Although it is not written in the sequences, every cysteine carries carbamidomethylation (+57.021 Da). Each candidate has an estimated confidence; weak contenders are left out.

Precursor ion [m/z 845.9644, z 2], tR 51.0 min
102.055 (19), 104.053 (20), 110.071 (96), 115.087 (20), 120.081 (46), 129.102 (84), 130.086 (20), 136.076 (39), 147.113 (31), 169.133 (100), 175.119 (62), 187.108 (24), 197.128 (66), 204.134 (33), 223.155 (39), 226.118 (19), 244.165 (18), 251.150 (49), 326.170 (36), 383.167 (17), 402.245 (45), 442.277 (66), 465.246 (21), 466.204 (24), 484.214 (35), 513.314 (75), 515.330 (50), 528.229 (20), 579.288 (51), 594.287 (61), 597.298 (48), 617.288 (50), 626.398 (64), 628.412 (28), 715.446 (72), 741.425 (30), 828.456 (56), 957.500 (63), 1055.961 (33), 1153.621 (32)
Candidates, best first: {"KELELQMGNALFIGK": "90%"}
Modified residues: none | Chemical formula: C76H127N19O22S | Calculated mass: 1689.9124 Da | Matched intensity: 19% | Bonds covered: 4 of 14 | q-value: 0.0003 | Measured neutral mass: 1689.914 Da | Order not shown by the fragments: K1-Q6, M7-G8, N9-I13
What each peak is: 102.055 = Imm-E | 104.053 = Imm-M | 120.081 = Imm-F | 129.102 = y1-H2O | 130.086 = y1-NH3 | 147.113 = y1 | 187.108 = y2-NH3 | 204.134 = y2 | 465.246 = b8^2 | 741.425 = b6
Probably co-isolated: SGTHTLPVEQGDMQGHFSMSVPVESDIAPVAR (4+), giving 175.119 = y1 | 383.167 = b4 | 442.277 = y4 | 484.214 = b5 | 513.314 = y5 | 597.298 = b6 | 626.398 = y6 | 828.456 = y8 | 957.500 = y9 | 1153.621 = y11

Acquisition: The sample was digested using trypsin. For these measurements the instrument was Q Exactive HF-X.